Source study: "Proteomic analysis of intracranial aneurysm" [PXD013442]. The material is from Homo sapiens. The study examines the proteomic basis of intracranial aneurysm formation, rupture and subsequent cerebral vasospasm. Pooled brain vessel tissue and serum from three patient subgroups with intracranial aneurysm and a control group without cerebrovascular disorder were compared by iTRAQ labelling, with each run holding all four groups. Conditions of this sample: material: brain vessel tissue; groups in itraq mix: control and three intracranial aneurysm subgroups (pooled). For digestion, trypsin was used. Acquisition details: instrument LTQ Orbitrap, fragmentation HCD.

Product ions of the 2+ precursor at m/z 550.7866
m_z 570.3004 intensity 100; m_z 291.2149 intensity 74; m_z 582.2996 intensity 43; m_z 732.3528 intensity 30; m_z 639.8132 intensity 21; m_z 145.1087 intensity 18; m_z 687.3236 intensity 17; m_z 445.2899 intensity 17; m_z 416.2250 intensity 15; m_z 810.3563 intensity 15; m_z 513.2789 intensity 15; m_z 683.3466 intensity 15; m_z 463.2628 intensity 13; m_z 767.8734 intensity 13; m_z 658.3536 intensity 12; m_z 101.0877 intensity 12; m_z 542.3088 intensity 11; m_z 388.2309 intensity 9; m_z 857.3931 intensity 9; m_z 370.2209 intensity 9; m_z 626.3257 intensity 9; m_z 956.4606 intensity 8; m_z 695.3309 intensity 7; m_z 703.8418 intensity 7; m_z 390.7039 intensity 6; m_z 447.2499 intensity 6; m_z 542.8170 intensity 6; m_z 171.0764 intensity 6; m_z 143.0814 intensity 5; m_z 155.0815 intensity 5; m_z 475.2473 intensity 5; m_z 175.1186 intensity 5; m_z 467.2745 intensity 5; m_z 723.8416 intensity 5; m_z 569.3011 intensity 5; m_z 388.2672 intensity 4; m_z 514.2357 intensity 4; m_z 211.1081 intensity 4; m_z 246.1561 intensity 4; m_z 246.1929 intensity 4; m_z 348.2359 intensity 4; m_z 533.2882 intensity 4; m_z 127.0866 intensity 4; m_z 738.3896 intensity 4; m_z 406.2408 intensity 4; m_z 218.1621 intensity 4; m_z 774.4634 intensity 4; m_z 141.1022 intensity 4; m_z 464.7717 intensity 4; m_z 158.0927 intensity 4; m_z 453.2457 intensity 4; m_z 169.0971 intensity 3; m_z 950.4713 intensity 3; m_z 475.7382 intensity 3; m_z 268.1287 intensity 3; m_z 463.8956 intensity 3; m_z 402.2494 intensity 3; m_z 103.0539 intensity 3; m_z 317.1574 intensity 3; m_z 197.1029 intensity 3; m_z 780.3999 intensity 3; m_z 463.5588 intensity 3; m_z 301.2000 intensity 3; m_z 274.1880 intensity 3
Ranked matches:
1) (+144.10)-VGC(+71.04)YGDK(+144.10)	very likely
PTMs: an iTRAQ 4-plex tag on the N-terminus, propionamide on C3 and an iTRAQ 4-plex tag on K7 | Elemental formula: C42[13C]6H77N11[15N]2O14S | Cleavages seen: 6 of 6 | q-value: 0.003 | Source protein: Versican core protein (VCAN, P13611) | Position in protein: 215-221 | Residues whose order the peaks leave open: none
Fragment ions: intact tag at 145.1087, y(1)-17 at 274.1880, y(1) at 291.2149, b(2) at 301.2000, y(2)-18 at 388.2309, y(2) at 406.2408, a(3) at 447.2499, y(3) at 463.2628, b(3) at 475.2473, y(4) at 626.3257, b(5) at 695.3309, b(6) at 810.3563, y(6) at 857.3931